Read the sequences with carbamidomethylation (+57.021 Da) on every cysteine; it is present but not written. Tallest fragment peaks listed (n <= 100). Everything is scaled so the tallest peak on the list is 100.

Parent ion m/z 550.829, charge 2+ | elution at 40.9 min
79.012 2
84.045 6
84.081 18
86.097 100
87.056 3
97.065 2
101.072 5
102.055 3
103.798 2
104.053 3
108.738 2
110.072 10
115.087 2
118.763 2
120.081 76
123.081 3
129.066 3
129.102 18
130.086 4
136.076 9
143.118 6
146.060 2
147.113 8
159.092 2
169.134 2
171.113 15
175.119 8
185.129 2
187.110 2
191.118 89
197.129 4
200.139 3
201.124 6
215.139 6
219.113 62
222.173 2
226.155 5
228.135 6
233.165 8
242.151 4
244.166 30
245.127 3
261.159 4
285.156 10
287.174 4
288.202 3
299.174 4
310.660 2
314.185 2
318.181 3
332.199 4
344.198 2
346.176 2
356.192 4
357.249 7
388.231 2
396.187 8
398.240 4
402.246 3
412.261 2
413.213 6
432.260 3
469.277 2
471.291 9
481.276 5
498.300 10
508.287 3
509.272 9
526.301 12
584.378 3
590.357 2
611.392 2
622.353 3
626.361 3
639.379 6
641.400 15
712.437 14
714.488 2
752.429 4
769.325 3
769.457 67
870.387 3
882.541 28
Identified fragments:
* 147.11 = y1
* 244.17 = y2
* 357.25 = y3
* 471.29 = y4
* 584.38 = y5
* 641.40 = y6
* 712.44 = y7
* 769.46 = y8
* 882.54 = y9
* 219.11 = b2
* 332.20 = b3
* 129.10 = y1-H2O
* 130.09 = y1-NH3
* 226.16 = y2-H2O
* 752.43 = y8-NH3
* 314.19 = b3-H2O
* 191.12 = a2
* 101.07 = internal-GA-CO
* 129.07 = internal-GA
* 143.12 = internal-LG-CO
* 171.11 = internal-LG
* 200.14 = internal-IN-CO
* 228.14 = internal-IN
* 233.17 = internal-FL-CO
* 242.15 = internal-LGA
* 261.16 = internal-FL
* 285.16 = internal-GIN
* 299.17 = internal-LGAG
* 318.18 = internal-FLG
* 356.19 = internal-AGIN
* 398.24 = internal-GINL
* 84.08 = immonium K-NH3
* 86.10 = immonium L/I
* 87.06 = immonium N
* 120.08 = immonium F
Shortlist:
- AFLGAGINLPK (firm)
Mods: none; Matched intensity: 77%; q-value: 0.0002; Order not fixed by the main ion series: A1-F2

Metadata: Organisms in this study: Anaerostipes caccae and Pseudoramibacter alactolyticus. Conditions of this sample: material: cells; time: mid-exponential phase. The protease used was trypsin. Mass spectrometer: Q Exactive. Fragmentation method: HCD.